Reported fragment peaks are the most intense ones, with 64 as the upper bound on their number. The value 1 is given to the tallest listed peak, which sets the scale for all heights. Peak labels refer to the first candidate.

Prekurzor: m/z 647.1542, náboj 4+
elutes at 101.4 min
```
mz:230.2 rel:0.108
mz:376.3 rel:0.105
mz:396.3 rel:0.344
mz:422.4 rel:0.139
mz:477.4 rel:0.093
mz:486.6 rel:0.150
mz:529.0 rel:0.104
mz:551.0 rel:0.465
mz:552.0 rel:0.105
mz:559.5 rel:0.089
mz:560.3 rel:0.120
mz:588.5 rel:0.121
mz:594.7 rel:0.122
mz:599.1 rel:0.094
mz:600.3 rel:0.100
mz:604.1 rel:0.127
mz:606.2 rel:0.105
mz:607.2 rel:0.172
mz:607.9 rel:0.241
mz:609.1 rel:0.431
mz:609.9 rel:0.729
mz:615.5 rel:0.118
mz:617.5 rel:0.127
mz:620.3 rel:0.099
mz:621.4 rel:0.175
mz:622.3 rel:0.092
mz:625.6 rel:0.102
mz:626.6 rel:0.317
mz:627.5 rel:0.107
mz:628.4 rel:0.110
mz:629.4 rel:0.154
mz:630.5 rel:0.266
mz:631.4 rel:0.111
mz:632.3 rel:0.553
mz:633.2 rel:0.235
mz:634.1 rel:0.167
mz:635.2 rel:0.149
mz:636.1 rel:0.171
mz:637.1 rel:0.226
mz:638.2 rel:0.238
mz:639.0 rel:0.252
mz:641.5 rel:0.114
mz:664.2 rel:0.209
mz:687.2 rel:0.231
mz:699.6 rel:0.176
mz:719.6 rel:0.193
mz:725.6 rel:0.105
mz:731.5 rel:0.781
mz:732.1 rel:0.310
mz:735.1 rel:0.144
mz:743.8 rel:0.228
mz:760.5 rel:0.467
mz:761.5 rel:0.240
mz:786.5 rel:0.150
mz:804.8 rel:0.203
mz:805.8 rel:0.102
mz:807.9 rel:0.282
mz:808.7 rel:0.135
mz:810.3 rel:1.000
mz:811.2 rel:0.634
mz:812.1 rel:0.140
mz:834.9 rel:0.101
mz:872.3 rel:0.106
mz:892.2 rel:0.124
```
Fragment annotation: y1 376.3; y2 477.4; y4 760.5; y7^2+ 630.5; y8^2+ 687.2; y9^2+ 743.8; y10^2+ 807.9; y11^2+ 872.3; b3^2+ 422.4; b4^2+ 486.6; b5^2+ 551.0; b7^2+ 664.2; b8^2+ 699.6; a1 or y5^2+ 559.5; y4 isotope 761.5
Sequences that fit: {"[TMT6plex]-K[TMT6plex]QQQEILAAK[TMT6plex]PWTK[TMT6plex]": "99%"}
Mods: a TMT 6/10/11-plex tag on the N-terminus, a TMT 6/10/11-plex tag on K1, a TMT 6/10/11-plex tag on K10 and a TMT 6/10/11-plex tag on K14 | Elemental formula: C108[13C]16H205N25[15N]4O29 | Monoisotopic mass: 2584.5876 Da | Mass error: +0.0 ppm | Share of listed intensity explained: 23% | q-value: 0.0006 | Source protein: COP9 signalosome complex subunit 5 (COPS5, Q92905) | Residues: 34-47 | Protein's organism: Homo sapiens | Precursor neutral mass: 2584.588 Da | Order not shown by the fragments: K1-Q3, A9-K10, P11-W12

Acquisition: The material is from Homo sapiens. Cleaved with trypsin. Spectra were acquired by CID fragmentation; the instrument was Orbitrap Fusion. Fragment tolerance: 0.5 m/z.